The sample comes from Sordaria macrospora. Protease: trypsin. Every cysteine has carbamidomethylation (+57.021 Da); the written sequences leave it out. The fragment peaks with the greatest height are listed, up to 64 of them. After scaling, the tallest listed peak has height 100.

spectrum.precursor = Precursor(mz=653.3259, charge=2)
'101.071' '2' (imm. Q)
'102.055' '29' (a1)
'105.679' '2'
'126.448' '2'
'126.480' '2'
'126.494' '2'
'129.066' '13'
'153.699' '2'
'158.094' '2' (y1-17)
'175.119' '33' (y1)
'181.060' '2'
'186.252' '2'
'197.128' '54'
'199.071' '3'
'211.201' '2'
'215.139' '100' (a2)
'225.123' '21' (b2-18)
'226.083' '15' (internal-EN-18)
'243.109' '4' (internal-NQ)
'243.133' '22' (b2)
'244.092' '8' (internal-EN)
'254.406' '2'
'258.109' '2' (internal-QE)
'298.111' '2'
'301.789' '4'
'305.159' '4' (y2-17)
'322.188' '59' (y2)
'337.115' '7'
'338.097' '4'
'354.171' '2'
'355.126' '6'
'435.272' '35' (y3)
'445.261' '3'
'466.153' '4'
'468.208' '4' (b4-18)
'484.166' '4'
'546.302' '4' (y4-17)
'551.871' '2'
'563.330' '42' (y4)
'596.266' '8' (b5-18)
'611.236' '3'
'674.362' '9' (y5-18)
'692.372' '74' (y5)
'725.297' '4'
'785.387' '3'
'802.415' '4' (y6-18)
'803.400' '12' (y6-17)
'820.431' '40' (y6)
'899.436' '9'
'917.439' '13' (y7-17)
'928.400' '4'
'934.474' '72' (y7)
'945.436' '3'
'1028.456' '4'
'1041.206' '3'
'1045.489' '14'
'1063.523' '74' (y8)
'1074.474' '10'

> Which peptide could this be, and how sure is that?
EIENQEQIFR, 0.99

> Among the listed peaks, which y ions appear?
y1, y2, y3, y4, y5, y6, y7 and y8.

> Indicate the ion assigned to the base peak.
m/z 215.139 is assigned as a2, that is, the first 2 residues (EI), charge 1+, minus CO.

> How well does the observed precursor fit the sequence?
Using the theoretical m/z of 653.3253, one obtains an error of +0.9 ppm.